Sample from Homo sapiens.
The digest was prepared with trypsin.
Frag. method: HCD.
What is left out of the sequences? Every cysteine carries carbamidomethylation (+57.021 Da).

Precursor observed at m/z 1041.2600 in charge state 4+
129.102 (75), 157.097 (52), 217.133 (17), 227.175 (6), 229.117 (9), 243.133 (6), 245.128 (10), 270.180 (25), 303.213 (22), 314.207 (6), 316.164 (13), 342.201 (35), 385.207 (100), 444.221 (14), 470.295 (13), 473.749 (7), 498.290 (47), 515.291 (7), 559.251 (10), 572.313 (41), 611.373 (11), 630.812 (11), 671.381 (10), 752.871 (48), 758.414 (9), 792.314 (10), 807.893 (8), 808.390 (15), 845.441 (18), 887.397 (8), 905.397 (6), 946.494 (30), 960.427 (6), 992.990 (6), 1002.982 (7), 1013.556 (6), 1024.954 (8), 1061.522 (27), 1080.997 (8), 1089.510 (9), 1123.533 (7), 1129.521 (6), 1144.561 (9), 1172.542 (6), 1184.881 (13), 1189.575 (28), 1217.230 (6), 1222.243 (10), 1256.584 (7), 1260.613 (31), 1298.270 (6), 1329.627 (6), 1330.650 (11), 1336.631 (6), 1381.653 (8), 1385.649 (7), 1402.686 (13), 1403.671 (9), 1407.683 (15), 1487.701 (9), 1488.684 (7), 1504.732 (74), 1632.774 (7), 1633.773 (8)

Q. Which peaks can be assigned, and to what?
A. 385.21 -> b3, 129.10 -> a1, 1504.73 -> y14, 157.10 -> b1, 752.87 -> y14^2, 498.29 -> b4, 572.31 -> y5, 342.20 -> int LDI, 1260.61 -> y12, 946.49 -> y9, 1189.58 -> y11, 1061.52 -> y10, 270.18 -> b2, 303.21 -> y2, 845.44 -> y8, 217.13 -> int PF-CO, 808.39 -> y15-NH3^2, 1407.68 -> y13, 444.22 -> int QPFA, 470.30 -> a4, 1402.69 -> b12, 316.16 -> y9^3, 611.37 -> b5, 630.81 -> y12^2, 559.25 -> int PFAQD, 671.38 -> y6, 245.13 -> int PF, 1222.24 -> y33^3, 1144.56 -> b20^2, 1089.51 -> y20^2, 1487.70 -> y14-NH3, 758.41 -> y7, 229.12 -> int LD, 1081.00 -> y20-NH3^2, 1633.77 -> y15 iso1, 807.89 -> y15-H2O^2, 1488.68 -> y27^2, 515.29 -> y4, 1632.77 -> y15, 473.75 -> y9^2, 1385.65 -> b12-NH3, 1329.63 -> b23^2, 1298.27 -> y35^3, 227.18 -> int IL, 992.99 -> b17^2, 1172.54 -> y11-NH3, 243.13 -> int EL

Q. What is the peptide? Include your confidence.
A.
- [+43.0058]-ILDILGETCKSEPVKEESSELEQPFAQDTSSVGPDRK (99%)

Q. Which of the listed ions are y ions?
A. y2, y4, y5, y6, y7, y8, y9, y10, y11, y12, y13, y14, y15, y20, y27, y33 and y35.

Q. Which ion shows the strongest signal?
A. What appears at m/z 385.207 is b3, namely the first 3 residues (ILD), charge 1+.

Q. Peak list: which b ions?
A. b1, b2, b3, b4, b5, b12, b17, b20 and b23.